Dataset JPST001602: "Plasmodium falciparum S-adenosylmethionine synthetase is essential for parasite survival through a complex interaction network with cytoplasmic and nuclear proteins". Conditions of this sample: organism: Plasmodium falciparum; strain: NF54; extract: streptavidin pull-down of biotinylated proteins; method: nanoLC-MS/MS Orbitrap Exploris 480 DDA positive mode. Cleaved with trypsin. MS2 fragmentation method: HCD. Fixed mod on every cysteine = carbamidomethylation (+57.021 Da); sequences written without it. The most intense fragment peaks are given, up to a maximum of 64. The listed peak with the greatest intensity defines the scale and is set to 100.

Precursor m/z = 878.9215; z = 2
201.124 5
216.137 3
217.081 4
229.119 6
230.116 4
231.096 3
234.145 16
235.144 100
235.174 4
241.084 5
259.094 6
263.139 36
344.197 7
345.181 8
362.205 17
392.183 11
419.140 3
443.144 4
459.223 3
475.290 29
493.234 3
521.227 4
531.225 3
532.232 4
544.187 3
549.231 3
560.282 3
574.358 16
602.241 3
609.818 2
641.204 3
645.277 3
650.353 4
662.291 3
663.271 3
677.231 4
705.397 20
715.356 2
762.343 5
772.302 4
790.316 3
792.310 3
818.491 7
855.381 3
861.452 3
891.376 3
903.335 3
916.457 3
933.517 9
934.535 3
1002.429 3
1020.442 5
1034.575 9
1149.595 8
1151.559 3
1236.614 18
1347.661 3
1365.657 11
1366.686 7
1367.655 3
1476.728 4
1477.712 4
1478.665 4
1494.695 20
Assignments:
201.124	int(VE-CO)
216.137	y2-H2O
217.081	int(ES)
229.119	int(VE)
231.096	int(EE-CO)
234.145	y2
235.144	a2
241.084	int(EE-H2O)
259.094	int(EE)
263.139	b2
344.197	y3-H2O
345.181	y3-NH3
362.205	y3
392.183	b3
419.140	int(SDTD)
475.290	y4
493.234	a4
521.227	b4
574.358	y5
609.818	y11-H2O++
705.397	y6
818.491	y7
933.517	y8
1034.575	y9
1149.595	y10
1236.614	y11
1347.661	y12-H2O
1365.657	y12
1494.695	y13
Sequence: YVEESDTDIMVIQSK
Match confidence: very high
Mods: none
Error: +2.7 ppm
Intensity explained: 76%
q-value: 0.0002
Neutral mass: 1755.828 Da